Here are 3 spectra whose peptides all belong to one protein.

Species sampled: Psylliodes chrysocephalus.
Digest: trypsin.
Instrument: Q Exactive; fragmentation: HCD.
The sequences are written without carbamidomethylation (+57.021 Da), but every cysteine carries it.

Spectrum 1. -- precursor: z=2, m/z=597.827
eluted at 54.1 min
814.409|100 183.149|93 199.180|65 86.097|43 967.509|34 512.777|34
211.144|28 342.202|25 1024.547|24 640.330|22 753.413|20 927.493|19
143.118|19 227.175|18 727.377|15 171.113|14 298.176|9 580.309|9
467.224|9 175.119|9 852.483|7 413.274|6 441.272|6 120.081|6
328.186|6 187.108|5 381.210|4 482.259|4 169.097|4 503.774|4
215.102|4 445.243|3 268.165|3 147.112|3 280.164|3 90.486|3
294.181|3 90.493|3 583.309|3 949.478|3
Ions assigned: 86.097 is imm. L/I, 120.081 is imm. F, 143.118 is a2, 169.097 is internal AP, 171.113 is b2, 175.119 is y1, 183.149 is internal PI-CO, 211.144 is internal PI, 268.165 is b3, 280.164 is internal PIS-H2O, 298.176 is internal PIS, 445.243 is internal PISF, 467.224 is y3, 503.774 is y8-H2O++, 512.777 is y8++, 580.309 is y4, 727.377 is y5, 814.409 is y6, 927.493 is y7, 1024.547 is y8
What it could be:
  VAPISFLYER (prob. 0.90)
Likely co-fragmented peptide: LIDVLGTTSFK [z=2] - 147.112 is y1, 227.175 is b2, 294.181 is y2, 342.202 is b3, 381.210 is y3, 441.272 is b4, 482.259 is y4, 583.309 is y5, 640.330 is y6, 753.413 is y7, 852.483 is y8, 967.509 is y9

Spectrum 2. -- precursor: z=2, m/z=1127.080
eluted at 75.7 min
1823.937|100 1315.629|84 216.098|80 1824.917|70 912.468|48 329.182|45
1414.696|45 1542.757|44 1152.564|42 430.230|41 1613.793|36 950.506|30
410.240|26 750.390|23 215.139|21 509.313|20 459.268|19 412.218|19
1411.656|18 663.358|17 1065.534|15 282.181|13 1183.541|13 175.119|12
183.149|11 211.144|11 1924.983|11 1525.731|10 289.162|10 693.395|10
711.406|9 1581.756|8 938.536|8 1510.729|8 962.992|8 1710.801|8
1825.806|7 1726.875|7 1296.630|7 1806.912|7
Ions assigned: 175.119 is y1, 183.149 is internal PL-CO, 211.144 is internal PL, 215.139 is internal LT, 216.098 is b2, 282.181 is internal PLA, 289.162 is y2, 329.182 is b3, 410.240 is internal PLAQ, 412.218 is b4-H2O, 430.230 is b4, 459.268 is y4, 509.313 is internal PLAQV, 663.358 is y6, 693.395 is b7-H2O, 711.406 is b7, 750.390 is y7, 912.468 is y17++, 938.536 is b9, 950.506 is y9, 962.992 is y18++, 1065.534 is y10, 1152.564 is y11, 1315.629 is y12, 1414.696 is y13, 1525.731 is y14-NH3, 1542.757 is y14, 1613.793 is y15, 1726.875 is y16, 1806.912 is y17-NH3, 1823.937 is y17, 1924.983 is y18
What it could be:
  SQLTPLAQVYSDSLSGFGINR (prob. 0.99)

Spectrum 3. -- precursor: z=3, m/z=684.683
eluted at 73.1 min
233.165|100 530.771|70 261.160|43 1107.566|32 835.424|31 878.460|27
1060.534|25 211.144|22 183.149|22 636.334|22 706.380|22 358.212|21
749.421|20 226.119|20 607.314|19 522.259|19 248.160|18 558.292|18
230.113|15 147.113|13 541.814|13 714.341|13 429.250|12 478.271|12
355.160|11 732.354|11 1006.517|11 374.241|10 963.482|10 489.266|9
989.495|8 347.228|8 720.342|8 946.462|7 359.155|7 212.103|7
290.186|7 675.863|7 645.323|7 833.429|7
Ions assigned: 147.113 is y1, 183.149 is internal PL-CO, 211.144 is internal PL, 226.119 is internal PQ, 233.165 is a2, 248.160 is y2, 261.160 is b2, 347.228 is y3, 355.160 is internal PQE, 358.212 is b3, 429.250 is internal PLFA, 478.271 is y4, 522.259 is y9-NH3++, 530.771 is y9++, 558.292 is internal PLFAE, 607.314 is y5, 645.323 is internal PLFAES, 706.380 is y6, 835.424 is y7, 946.462 is y8-NH3, 963.482 is y8, 1060.534 is y9
What it could be:
  LFPLFAESSPQEVEMVTK (prob. 0.99)

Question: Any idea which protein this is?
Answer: Carboxylic ester hydrolase (PSYICH_LOCUS3171, A0A9P0CPX3).

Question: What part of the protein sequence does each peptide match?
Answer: VAPISFLYER (364-373), SQLTPLAQVYSDSLSGFGINR (398-418), LFPLFAESSPQEVEMVTK (473-490).

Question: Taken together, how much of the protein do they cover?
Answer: Out of 564 residues, 49; that is 9%.